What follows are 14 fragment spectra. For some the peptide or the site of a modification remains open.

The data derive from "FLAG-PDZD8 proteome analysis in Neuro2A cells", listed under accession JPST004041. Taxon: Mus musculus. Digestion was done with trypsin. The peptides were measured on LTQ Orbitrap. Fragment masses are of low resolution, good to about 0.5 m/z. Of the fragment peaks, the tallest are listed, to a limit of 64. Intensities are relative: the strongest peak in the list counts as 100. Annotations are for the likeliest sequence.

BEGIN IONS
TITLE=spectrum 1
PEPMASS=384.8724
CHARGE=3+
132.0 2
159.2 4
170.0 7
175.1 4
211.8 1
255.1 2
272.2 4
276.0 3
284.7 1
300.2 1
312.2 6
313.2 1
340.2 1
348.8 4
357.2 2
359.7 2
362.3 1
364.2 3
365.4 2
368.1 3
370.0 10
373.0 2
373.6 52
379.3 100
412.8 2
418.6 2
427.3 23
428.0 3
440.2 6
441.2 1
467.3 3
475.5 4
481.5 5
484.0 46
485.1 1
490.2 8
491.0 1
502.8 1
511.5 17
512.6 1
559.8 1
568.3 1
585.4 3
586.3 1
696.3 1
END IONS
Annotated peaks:
- y1 +R, 175.1
- y2 +H, 312.2
- y3 +Q, 440.2
- y6 2+ +REQ, 427.3
- y7 2+ +L, 484.0
- b4, 585.4
- b7 2+ +QQH, 490.2
- a2, 272.2
- precursor-H2O 3+, 379.3
- y3 M+1, 441.2
- b4 M+1, 586.3
Putative peptide: WLREQQHR
How sure: 99%
Chemical formula: C50H77N19O13
Monoisotopic mass: 1151.5948 Da
Intensity explained: 57%

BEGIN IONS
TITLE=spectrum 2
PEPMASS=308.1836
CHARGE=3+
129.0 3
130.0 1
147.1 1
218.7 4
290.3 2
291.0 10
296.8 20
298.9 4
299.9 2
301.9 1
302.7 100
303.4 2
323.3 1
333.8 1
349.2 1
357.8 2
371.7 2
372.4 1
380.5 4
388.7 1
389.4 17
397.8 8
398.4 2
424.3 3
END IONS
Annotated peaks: -
Putative peptide: no reliable match

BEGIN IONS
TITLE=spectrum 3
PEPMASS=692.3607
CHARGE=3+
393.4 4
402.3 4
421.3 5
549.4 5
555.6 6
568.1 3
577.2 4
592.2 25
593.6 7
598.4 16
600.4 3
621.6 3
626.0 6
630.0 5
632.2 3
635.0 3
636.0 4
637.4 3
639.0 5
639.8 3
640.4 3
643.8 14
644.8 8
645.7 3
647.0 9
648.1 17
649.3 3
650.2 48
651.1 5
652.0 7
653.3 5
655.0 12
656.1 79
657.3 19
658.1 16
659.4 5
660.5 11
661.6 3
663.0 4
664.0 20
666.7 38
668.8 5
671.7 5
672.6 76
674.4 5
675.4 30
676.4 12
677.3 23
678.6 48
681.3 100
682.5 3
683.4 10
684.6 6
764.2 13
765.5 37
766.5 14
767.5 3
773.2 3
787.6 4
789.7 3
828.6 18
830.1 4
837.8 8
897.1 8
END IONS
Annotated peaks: -
Putative peptide: no reliable match

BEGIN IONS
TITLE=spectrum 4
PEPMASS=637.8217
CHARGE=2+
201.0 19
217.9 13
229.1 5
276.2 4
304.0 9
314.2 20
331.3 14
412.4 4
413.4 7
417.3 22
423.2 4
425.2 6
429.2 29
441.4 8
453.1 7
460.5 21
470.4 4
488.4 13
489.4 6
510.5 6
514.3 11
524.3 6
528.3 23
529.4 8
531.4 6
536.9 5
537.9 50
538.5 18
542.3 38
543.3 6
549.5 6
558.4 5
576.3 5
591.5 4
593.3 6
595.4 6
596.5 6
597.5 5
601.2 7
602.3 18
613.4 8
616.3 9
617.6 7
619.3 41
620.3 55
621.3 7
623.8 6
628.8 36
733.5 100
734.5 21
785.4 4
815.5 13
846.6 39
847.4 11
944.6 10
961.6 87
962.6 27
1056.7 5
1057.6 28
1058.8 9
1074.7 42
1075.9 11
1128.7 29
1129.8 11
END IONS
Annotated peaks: -
Putative peptide: unassigned

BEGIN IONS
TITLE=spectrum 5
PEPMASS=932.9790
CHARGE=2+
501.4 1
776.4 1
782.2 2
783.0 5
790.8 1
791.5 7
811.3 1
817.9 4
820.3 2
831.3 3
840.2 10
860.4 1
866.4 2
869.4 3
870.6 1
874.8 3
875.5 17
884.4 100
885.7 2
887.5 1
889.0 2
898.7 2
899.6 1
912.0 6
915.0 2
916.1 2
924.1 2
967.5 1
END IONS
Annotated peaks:
- y9, 898.7
- y15 2+, 840.2
- b8-H3PO4, 869.4
- precursor-H3PO4 2+, 884.4
- b8-H3PO4 M+1, 870.6
- y9 M+1, 899.6
Putative peptide: ADS(+79.97)RESLKPATKPVASK
How sure: 30%
Next best: ADSRES(+79.97)LKPATKPVASK [25%]; other [45%]

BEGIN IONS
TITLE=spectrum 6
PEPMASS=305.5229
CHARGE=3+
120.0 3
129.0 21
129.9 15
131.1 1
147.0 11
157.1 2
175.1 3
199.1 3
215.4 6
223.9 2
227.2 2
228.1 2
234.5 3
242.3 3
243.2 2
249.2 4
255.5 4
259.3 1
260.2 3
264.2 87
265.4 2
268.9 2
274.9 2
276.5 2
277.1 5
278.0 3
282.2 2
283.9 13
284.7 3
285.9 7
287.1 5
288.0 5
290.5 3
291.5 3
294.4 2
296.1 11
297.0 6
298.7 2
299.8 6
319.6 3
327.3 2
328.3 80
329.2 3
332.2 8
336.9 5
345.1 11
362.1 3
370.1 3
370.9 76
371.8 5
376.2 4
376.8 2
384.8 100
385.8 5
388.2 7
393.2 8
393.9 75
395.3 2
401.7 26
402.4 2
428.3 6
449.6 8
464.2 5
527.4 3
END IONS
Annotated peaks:
- y1 +K, 147.0
- y2 +L, 260.2
- y3 +Q, 388.2
- b4, 527.4
- b4 2+, 264.2
- b5 2+ +Q, 328.3
- b6 2+ +L, 384.8
- b2-NH3, 296.1
- a1 or y1-H2O, 129.0
Putative peptide: RRVDQLK
How sure: 65%
Next best: other [35%]

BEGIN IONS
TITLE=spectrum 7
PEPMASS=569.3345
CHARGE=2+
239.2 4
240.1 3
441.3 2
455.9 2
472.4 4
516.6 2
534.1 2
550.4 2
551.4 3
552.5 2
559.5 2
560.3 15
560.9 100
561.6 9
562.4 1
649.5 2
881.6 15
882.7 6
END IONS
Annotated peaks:
- y4, 472.4
- y8, 881.6
- y8 2+, 441.3
- b2-H2O, 239.2
- b5-NH3, 550.4
- b6-NH3, 649.5
- precursor-H2O 2+, 560.3
- y8 M+1, 882.7
Putative peptide: QKPNVVPVEK
How sure: 60%
Next best: other [40%]

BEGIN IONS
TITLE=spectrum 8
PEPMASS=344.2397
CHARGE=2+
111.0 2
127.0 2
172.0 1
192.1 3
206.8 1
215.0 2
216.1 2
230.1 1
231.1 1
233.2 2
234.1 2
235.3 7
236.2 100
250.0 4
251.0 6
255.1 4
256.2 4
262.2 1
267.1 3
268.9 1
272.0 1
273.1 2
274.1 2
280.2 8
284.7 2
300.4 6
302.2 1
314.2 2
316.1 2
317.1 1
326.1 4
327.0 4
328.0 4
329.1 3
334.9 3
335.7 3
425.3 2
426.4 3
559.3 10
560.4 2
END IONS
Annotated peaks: -
Putative peptide: unassigned

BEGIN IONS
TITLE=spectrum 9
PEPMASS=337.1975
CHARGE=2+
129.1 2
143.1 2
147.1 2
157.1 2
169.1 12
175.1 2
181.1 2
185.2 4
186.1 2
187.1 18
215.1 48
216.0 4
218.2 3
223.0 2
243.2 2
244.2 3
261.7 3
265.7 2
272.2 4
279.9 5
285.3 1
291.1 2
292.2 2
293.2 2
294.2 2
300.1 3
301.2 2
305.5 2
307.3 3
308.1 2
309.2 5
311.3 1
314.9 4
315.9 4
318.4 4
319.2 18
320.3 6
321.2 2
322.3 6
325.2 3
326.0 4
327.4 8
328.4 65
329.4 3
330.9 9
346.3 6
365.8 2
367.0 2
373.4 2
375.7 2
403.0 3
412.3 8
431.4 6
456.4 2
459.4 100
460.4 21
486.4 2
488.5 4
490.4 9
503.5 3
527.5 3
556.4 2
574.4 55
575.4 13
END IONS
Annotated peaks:
- y2 +AK, 218.2
- y4 +GA, 346.3
- y5 +L, 459.4
- b2 +DV, 215.1
- a2, 187.1
- precursor-H2O 2+, 328.4
- y5 M+1, 460.4
Putative peptide: DVLGAAK
How sure: 45%
Next best: other [55%]

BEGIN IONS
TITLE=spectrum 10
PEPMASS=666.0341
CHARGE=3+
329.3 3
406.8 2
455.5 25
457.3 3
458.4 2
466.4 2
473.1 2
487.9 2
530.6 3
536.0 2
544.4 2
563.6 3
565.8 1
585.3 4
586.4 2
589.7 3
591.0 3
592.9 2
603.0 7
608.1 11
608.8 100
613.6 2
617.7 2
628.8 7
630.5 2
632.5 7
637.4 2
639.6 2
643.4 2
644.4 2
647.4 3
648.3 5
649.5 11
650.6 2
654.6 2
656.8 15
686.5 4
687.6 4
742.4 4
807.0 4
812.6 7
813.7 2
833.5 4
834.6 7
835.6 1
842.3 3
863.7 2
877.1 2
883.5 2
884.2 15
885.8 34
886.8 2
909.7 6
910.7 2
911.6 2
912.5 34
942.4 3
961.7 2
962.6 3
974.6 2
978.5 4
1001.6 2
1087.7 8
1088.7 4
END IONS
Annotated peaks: -
Putative peptide: none found

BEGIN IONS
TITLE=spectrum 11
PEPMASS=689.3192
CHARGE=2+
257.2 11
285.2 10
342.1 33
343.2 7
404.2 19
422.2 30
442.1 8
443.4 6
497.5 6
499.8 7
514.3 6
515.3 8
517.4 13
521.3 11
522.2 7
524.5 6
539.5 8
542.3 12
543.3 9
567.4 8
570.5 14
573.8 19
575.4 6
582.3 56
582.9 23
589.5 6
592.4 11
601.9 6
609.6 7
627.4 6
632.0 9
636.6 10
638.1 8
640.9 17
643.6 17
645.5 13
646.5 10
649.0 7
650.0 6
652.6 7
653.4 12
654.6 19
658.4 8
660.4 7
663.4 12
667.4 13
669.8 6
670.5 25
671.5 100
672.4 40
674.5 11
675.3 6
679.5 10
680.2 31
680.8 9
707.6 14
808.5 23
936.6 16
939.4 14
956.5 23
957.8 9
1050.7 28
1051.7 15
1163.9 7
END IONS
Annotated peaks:
- y3 +C(+57.02)DK, 422.2
- y4 +V, 521.3
- y5 +A, 592.4
- y6 +D, 707.6
- y7 +T, 808.5
- y8 +Q, 936.6
- y9 +N, 1050.7
- y10 2+ +L, 582.3
- y11 2+ +V, 632.0
- b4, 442.1
- b5 +Q, 570.5
- b6 +T, 671.5
- b9 +DAV, 956.5
- y5-NH3, 575.4
- b6-H2O, 653.4
- b6-NH3, 654.6
- a5, 542.3
- precursor-H2O 2+, 680.2
- b6 M+1, 672.4
- y9 M+1, 1051.7
Putative peptide: DVLNQTDAVC(+57.02)DK
How sure: 99%
Chemical formula: C55H92N16O23S
Monoisotopic mass: 1376.6242 Da
Intensity explained: 51%

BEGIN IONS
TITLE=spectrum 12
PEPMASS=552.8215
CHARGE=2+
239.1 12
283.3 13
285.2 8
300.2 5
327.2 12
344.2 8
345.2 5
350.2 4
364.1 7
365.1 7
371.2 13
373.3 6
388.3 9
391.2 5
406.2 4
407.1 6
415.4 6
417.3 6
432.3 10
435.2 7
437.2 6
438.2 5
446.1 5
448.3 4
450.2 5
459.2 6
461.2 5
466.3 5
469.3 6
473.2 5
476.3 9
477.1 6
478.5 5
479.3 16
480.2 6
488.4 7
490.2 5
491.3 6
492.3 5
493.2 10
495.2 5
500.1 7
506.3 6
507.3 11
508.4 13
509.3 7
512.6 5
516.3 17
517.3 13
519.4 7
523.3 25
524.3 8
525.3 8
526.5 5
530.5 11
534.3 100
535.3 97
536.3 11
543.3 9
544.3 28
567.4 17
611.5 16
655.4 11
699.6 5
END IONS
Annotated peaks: -
Putative peptide: no confident match

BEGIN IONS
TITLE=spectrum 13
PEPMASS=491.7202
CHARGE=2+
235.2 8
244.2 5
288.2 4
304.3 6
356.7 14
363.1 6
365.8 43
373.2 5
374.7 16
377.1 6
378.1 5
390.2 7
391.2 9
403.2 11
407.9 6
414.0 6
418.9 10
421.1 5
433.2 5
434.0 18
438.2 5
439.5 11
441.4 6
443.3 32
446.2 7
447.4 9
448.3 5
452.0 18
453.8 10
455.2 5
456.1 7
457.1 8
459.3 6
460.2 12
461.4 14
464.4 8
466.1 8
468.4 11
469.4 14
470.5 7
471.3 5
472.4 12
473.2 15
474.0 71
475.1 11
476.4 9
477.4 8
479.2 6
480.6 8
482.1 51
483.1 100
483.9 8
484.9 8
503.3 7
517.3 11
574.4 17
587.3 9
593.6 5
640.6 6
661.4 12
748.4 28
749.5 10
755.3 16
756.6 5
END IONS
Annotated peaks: -
Putative peptide: unassigned

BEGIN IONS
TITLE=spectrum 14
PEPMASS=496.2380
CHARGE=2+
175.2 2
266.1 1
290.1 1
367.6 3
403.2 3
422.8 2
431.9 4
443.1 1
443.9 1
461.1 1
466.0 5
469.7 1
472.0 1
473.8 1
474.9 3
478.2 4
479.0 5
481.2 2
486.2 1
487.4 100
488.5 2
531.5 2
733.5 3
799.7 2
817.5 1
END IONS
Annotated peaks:
- y1 +R, 175.2
- y3 +ID, 403.2
- y4 +K, 531.5
- y6 +SD, 733.5
- y6 2+, 367.6
- y7 2+ +E, 431.9
- y7-H2O 2+, 422.8
- precursor-H2O 2+, 487.4
Putative peptide: EESDKIDR
How sure: 95%
Chemical formula: C39H66N12O18
Monoisotopic mass: 990.4618 Da
Intensity explained: 77%